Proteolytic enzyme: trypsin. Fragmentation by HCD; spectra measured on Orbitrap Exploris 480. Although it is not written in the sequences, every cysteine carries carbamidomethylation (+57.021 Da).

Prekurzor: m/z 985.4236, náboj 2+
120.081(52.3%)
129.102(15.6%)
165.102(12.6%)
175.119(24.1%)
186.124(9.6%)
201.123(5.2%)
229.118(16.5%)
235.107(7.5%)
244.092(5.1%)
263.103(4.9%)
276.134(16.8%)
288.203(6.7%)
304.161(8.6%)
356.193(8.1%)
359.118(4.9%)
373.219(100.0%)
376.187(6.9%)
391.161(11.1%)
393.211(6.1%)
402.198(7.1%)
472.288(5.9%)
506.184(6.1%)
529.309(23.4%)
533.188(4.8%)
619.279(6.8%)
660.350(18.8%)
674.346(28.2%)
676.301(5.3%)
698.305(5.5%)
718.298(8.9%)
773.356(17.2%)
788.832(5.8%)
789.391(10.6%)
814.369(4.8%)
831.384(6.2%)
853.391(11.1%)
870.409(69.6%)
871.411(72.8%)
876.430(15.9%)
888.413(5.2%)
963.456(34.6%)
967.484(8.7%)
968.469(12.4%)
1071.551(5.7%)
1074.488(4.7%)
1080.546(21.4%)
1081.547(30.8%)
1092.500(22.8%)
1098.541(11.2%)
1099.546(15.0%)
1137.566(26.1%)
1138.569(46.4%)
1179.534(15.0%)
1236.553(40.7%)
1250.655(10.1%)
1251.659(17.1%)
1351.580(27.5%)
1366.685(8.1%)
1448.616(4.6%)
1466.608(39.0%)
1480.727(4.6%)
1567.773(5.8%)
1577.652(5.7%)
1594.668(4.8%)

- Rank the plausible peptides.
  LDFQDDGSESSEMGVPTR
Reliability: 0.99

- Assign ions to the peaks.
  [(120.081, "imm F"), (175.119, "y1"), (201.123, "a2"), (229.118, "b2"), (235.107, "internal DF-CO"), (244.092, "internal QD"), (263.103, "internal DF"), (276.134, "internal FQ"), (356.193, "y3-NH3"), (359.118, "internal QDD"), (373.219, "y3"), (376.187, "b3"), (391.161, "internal DFQ"), (472.288, "y4"), (506.184, "internal DFQD"), (529.309, "y5"), (619.279, "b5"), (660.350, "y6"), (788.832, "y15-H2O^2"), (789.391, "y7"), (876.430, "y8"), (963.456, "y9"), (1074.488, "y10-H2O"), (1092.500, "y10"), (1179.534, "y11"), (1236.553, "y12"), (1351.580, "y13"), (1466.608, "y14"), (1577.652, "y15-NH3"), (1594.668, "y15")]
Probably mixed in: GKTDSNDLGPLPPGWEER (2+, m/z 984.47): b2 186.124, y2 304.161, b4 402.198, y5 676.301, b7 718.298, y6 773.356, b8 831.384, y7 870.409, y9 1080.546, b11 1098.541, y10 1137.566, y11 1250.655